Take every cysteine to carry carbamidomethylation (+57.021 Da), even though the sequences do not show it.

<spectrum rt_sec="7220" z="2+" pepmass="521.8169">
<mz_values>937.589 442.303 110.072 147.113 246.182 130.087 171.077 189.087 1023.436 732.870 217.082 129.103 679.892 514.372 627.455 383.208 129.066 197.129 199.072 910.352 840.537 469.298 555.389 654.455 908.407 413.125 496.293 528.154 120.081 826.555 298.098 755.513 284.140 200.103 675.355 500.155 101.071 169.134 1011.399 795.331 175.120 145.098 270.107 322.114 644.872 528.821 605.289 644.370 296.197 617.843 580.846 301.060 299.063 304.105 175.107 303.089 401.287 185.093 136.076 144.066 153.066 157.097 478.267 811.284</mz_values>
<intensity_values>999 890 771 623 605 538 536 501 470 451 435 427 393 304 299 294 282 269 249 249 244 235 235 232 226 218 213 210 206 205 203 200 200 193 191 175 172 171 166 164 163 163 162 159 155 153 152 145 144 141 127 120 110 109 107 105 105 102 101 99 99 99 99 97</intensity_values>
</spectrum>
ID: DTAQILLLR, 99%
Modifications: none | Elemental formula: C46H83N13O14 | Precursor mass error: +1.0 ppm | Share of listed intensity explained: 17% | Backbone bonds with an ion: 6 of 8 | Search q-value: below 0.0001
Fragment annotation: 101.071 (imm. Q), 175.120 (y1), 189.087 (a2), 199.072 (b2-H2O), 217.082 (b2), 270.107 (b3-H2O), 401.287 (y3), 514.372 (y4), 627.455 (y5), 755.513 (y6), 826.555 (y7)
Likely also present: TDDCHPWVLPVVK/3 at m/z 522.60, with 147.113 (y1), 246.182 (y2), 442.303 (y4), 555.389 (y5), 654.455 (y6), 840.537 (y7), 937.589 (y8), 1011.399 (b8)

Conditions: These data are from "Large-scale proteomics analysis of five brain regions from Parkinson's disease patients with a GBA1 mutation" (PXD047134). The sample is from Homo sapiens. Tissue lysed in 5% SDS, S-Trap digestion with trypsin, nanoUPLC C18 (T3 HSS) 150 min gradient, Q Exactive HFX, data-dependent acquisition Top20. Conditions of this sample: material: brain tissue; clinical group: idiopathic Parkinson's disease. Digestion: trypsin. Ion dissociation was performed by HCD.